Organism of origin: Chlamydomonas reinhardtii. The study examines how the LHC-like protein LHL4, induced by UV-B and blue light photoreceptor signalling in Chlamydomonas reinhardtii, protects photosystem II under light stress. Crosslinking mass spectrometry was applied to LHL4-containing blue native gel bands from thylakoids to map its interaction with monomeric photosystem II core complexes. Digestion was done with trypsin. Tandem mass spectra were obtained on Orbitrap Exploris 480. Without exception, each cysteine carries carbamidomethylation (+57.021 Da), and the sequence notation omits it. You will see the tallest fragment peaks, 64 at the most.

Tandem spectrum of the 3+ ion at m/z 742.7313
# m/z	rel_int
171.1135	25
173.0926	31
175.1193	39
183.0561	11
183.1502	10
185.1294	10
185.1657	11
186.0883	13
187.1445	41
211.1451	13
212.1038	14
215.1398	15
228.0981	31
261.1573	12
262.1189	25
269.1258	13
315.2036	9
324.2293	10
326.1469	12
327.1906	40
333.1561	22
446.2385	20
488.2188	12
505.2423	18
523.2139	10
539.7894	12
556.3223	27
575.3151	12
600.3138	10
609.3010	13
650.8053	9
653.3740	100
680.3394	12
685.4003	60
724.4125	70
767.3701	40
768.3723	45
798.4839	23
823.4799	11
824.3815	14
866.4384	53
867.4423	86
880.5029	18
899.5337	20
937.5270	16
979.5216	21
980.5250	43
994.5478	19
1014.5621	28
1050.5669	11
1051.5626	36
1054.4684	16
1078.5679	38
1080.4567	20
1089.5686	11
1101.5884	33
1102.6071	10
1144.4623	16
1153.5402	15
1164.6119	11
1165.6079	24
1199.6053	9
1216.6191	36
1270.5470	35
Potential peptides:
1) LPILGGGGGAGGGGGPGGGGVAPPAVNR [high, 90%]
PTMs: none; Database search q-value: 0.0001; Protein match: Cation-transporting P-type ATPase N-terminal domain-containing protein (CHLRE_04g217954v5, A0A2K3DTK4); Species: Chlamydomonas reinhardtii; Order taken from the database: L1-P2, L4-G15, P24-N27
Peak annotations: 175.1193 [y1] | 183.1502 [a2] | 186.0883 [GGA internal] | 211.1451 [b2] | 212.1038 [GGP internal] | 269.1258 [GGGP internal] | 324.2293 [b3] | 326.1469 [PGGGG internal] | 327.1906 [y6^2+] | 556.3223 [y5] | 653.3740 [y6] | 680.3394 [y17-NH3^2+] | 724.4125 [y7] | 823.4799 [y8] | 880.5029 [y9] | 937.5270 [y10] | 994.5478 [y11] | 1050.5669 [a15] | 1051.5626 [y12] | 1078.5679 [b15]